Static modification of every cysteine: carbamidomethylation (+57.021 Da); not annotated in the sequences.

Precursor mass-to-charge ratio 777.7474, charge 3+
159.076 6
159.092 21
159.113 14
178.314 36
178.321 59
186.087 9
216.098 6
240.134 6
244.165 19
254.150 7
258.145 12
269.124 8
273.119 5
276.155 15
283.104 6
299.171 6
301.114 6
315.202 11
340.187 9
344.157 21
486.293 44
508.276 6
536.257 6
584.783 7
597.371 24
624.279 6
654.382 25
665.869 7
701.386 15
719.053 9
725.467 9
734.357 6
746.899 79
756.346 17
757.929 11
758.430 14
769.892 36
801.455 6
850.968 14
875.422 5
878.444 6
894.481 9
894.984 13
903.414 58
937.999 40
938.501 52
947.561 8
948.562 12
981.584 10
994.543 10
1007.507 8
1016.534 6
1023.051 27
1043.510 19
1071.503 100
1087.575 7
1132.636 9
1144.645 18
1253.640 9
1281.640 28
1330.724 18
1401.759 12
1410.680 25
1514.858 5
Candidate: ASQGISSWLAWYQQKPGKAPK
Confidence in the match: very strong
Also possible: -
PTMs: none | Formula: C108H163N29O29 | Calculated monoisotopic mass: 2330.2172 Da | Precursor mass error: +1.4 ppm | Backbone bonds with an ion: 15 of 20 | Neutral mass: 2330.220 Da
Fragment ions:
159.076 6 b(2)
159.092 21 immonium W
159.113 14 unknown
178.314 36 unknown
178.321 59 unknown
186.087 9 unknown
216.098 6 unknown
240.134 6 internal GIS-H2O
244.165 19 y(2)
254.150 7 unknown
258.145 12 internal GIS
269.124 8 b(3)-H2O
273.119 5 internal SQG
276.155 15 unknown
283.104 6 unknown
299.171 6 internal QGI
301.114 6 unknown
315.202 11 y(3)
340.187 9 unknown
344.157 21 b(4)
486.293 44 unknown
508.276 6 unknown
536.257 6 unknown
584.783 7 unknown
597.371 24 y(6)
624.279 6 unknown
654.382 25 unknown
665.869 7 y(11)^2
701.386 15 y(12)^2
719.053 9 unknown
725.467 9 y(7)
734.357 6 unknown
746.899 79 unknown
756.346 17 unknown
757.929 11 y(13)^2
758.430 14 y(13)^2 isotope
769.892 36 unknown
801.455 6 unknown
850.968 14 y(14)^2
875.422 5 unknown
878.444 6 unknown
894.481 9 y(15)^2
894.984 13 y(15)^2 isotope
903.414 58 unknown
937.999 40 y(16)^2
938.501 52 y(16)^2 isotope
947.561 8 unknown
948.562 12 unknown
981.584 10 y(9)
994.543 10 y(17)^2
1007.507 8 unknown
1016.534 6 unknown
1023.051 27 y(18)^2
1043.510 19 unknown
1071.503 100 unknown
1087.575 7 unknown
1132.636 9 unknown
1144.645 18 y(10)
1253.640 9 unknown
1281.640 28 unknown
1330.724 18 y(11)
1401.759 12 y(12)
1410.680 25 unknown
1514.858 5 y(13)

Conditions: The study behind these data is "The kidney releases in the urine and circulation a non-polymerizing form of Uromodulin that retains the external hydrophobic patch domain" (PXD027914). The biological source of the sample is Homo sapiens. Protease: trypsin. Spectra were acquired by HCD fragmentation.